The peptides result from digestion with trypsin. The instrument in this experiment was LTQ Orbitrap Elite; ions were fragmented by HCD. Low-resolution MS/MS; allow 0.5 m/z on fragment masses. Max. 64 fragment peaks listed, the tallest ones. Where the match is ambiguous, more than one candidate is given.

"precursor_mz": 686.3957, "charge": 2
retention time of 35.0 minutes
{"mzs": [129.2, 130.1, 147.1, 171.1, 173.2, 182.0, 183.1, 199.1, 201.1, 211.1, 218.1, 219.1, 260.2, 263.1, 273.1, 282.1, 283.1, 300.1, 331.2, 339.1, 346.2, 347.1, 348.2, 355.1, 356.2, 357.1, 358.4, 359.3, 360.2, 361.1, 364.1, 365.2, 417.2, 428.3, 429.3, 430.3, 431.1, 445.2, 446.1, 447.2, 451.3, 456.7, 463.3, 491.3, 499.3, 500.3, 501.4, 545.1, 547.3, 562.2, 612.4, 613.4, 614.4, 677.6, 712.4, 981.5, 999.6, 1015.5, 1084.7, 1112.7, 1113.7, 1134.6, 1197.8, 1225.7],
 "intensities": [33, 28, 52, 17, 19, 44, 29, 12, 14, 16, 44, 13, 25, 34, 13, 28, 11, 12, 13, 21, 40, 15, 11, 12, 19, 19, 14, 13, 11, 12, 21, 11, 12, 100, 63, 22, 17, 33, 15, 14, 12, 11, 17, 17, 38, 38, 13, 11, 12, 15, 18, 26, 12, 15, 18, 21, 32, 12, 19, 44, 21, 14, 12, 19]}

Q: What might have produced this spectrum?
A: SLRPEEISSIIK, firm

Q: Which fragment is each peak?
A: 147.1: y1+ | 1112.7: b10+ | 129.2: y1-H2O+ | 999.6: b9+ | 260.2: y2+ | 981.5: b9-H2O+ | 339.1: b3-H2O+ | 1113.7: b10+ M+1 | 357.1: b3+ | 356.2: y3-NH3+ | 1225.7: b11+ | 173.2: a2+ | 712.4: b6+ | 677.6: parent-H2O++ | 201.1: b2+ | 547.3: y5+ | 1015.5: y9+

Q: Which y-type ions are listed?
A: y1, y2, y5 and y9.

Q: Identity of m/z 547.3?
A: The annotation at m/z 547.3 is y5+, which stands for the last 5 residues (SSIIK), charge 1+.